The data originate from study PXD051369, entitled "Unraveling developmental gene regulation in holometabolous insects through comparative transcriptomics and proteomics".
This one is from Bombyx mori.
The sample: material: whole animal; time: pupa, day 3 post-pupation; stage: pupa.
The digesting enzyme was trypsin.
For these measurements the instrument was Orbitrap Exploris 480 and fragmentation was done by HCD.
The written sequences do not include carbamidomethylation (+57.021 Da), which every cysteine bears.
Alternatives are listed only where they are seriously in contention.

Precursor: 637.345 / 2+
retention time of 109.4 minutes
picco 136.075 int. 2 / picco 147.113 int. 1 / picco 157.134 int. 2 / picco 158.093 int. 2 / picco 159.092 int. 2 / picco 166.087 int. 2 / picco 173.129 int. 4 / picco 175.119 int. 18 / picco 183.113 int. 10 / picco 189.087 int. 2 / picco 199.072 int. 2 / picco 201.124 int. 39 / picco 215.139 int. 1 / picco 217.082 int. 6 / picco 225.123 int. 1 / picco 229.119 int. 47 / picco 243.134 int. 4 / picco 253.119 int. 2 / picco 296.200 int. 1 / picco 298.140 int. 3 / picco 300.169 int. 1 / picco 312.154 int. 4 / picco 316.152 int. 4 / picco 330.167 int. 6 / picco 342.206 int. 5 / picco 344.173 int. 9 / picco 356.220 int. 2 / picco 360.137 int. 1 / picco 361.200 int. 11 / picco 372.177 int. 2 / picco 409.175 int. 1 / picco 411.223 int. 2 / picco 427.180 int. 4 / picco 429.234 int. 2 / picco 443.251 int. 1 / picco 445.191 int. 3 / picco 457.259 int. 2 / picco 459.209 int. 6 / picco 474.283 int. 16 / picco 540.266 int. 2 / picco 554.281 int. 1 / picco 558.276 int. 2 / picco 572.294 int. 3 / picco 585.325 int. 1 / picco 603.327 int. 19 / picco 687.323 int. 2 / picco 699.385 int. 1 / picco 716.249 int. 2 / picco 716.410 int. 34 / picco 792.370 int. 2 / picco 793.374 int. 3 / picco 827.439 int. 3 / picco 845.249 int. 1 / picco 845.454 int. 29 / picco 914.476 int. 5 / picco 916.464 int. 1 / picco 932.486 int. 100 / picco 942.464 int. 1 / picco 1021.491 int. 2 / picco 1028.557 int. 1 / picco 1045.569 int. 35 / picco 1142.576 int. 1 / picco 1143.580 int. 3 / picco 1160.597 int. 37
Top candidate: IDISELEIWR - 99%
Modifications: none
Theoretical neutral mass: 1272.6714 Da
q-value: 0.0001
From protein: tyrosinase (A0A8R2R5Q3)
Protein positions: 306-315
Organism: Bombyx mori
Annotated peaks: 175.119: y(1), 361.200: y(2), 474.283: y(3), 603.327: y(4), 716.410: y(5), 845.454: y(6), 932.486: y(7), 1045.569: y(8), 1160.597: y(9), 229.119: b(2), 342.206: b(3), 429.234: b(4), 558.276: b(5), 158.093: y(1)-NH3, 344.173: y(2)-NH3, 457.259: y(3)-NH3, 699.385: y(5)-NH3, 827.439: y(6)-H2O, 914.476: y(7)-H2O, 1142.576: y(9)-H2O, 1143.580: y(9)-NH3, 572.294: y(9)-NH3(2+), 411.223: b(4)-H2O, 540.266: b(5)-H2O, 201.124: a(2), 189.087: internal SE-CO, 199.072: internal SE-H2O, 215.139: internal EL-CO, 217.082: internal SE, 225.123: internal EL-H2O, 243.134: internal EL, 298.140: internal DIS-H2O, 300.169: internal IW, 312.154: internal ISE-H2O, 316.152: internal DIS, 330.167: internal ISE, 356.220: internal LEI, 372.177: internal ELE, 443.251: internal ISEL, 445.191: internal DISE, 459.209: internal SELE, 159.092: imm. W